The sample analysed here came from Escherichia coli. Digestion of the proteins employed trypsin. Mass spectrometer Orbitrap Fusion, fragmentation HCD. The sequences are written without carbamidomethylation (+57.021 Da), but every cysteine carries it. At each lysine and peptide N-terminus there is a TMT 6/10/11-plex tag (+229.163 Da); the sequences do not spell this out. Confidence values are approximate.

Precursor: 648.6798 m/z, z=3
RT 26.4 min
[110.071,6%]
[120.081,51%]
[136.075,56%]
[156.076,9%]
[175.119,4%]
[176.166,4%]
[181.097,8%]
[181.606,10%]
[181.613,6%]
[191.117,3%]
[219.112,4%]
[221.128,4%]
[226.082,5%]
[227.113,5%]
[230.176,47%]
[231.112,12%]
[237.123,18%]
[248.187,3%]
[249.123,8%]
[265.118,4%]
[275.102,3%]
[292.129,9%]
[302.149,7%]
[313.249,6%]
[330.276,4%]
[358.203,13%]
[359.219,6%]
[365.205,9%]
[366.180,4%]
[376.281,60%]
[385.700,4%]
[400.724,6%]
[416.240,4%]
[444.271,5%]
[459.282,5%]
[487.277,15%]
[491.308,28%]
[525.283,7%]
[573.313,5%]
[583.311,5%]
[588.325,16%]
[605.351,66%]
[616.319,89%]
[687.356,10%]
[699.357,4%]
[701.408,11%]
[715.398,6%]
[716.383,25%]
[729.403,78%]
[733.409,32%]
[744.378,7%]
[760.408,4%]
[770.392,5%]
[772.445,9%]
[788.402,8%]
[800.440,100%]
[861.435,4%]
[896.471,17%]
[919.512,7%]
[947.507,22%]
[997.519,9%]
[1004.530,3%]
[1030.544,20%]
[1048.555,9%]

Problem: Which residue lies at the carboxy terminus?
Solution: Lysine [K].

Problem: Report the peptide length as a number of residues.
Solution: A total of 13 residues.

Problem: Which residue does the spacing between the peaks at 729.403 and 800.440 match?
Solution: Delta = 71.037; match: alanine (A) (residue mass 71.037).

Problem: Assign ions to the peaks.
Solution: {"y1 +K": 376.281, "y2 +D": 491.308, "y3 +N": 605.351, "y4 +Q": 733.409, "y5 +Y": 896.471, "y6 +T": 997.519, "b1 +E": 359.219, "b2 +G": 416.240, "b3 +A": 487.277, "b4 +E": 616.319, "b5 +L": 729.403, "b6 +A": 800.440, "b7 +F": 947.507, "b8 +T": 1048.555, "y3-NH3": 588.325, "y4-H2O": 715.398, "y4-NH3": 716.383, "y4-H2O++": 358.203, "b8-H2O": 1030.544, "a3": 459.282, "a5": 701.408, "a6": 772.445, "a7": 919.512, "internal AF-CO": 191.117, "internal AF": 219.112, "internal FT-CO": 221.128, "internal FT-H2O": 231.112, "internal TY-CO": 237.123, "internal FT": 249.123, "internal TY": 265.118, "internal YQ": 292.129, "imm F": 120.081, "imm Y": 136.075}

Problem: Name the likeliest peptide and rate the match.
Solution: EGAELAFTYQNDK - very strong, 99%

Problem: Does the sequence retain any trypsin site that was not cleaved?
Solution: None present.

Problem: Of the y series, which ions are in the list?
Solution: y1, y2, y3, y4, y5 and y6.

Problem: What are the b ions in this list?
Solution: b1, b2, b3, b4, b5, b6, b7 and b8.